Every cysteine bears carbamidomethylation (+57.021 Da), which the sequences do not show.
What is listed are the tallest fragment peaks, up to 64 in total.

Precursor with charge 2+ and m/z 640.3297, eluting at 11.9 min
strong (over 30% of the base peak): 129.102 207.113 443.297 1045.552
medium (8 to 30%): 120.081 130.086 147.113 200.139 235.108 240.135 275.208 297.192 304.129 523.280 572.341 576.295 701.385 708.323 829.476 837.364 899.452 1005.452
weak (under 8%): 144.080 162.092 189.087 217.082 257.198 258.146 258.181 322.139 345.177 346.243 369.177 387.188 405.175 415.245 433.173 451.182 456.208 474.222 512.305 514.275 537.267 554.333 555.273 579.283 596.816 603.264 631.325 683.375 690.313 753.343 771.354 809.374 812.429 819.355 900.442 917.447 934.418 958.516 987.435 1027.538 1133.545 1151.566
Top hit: SFSEKEEPAKK
ID confidence: 0.99
Alternatives: -
Modified residues: none; Elemental formula: C56H90N14O20; Explained intensity: 90%; Backbone bonds with an ion: 10 of 10; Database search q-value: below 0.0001; Observed mass: 1278.645 Da
Marked peaks:
- 207.113: a2
- 129.102: y1-H2O
- 1045.552: y9
- 443.297: y4
- 235.108: b2
- 147.113: y1
- 837.364: b7
- 130.086: y1-NH3
- 829.476: y7
- 297.192: internal-PAK
- 701.385: y6
- 523.280: y9^2
- 275.208: y2
- 120.081: imm(F)
- 1005.452: b9
- 708.323: b6
- 304.129: b3-H2O
- 240.135: internal-EK-H2O
- 572.341: y5
- 200.139: internal-AK
- 958.516: y8
- 322.139: b3
- 683.375: y6-H2O
- 631.325: p-H2O^2
- 433.173: b4-H2O
- 690.313: b6-H2O
- 554.333: y5-H2O
- 596.816: y10^2
- 1133.545: b10
- 1027.538: y9-H2O
- 415.245: y7^2
- 257.198: y2-H2O
- 258.146: internal-EK
- 345.177: internal-SEK
- 819.355: b7-H2O
- 189.087: internal-SE-CO
- 387.188: internal-EKE
- 514.275: y9-H2O^2
- 217.082: internal-SE
- 451.182: b4
- 987.435: b9-H2O
- 369.177: internal-EKE-H2O
- 346.243: y3
- 474.222: internal-SEKE
- 258.181: y2-NH3
- 579.283: b5
- 934.418: b8

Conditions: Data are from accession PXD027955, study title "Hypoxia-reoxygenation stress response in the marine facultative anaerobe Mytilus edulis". Material from Mytilus edulis was analysed. Experimental condition: material: digestive gland mitochondria; extract: phosphoprotein enrichment; treatment: normoxic control. Proteolysis was carried out with trypsin. Instrument for these spectra: Q Exactive.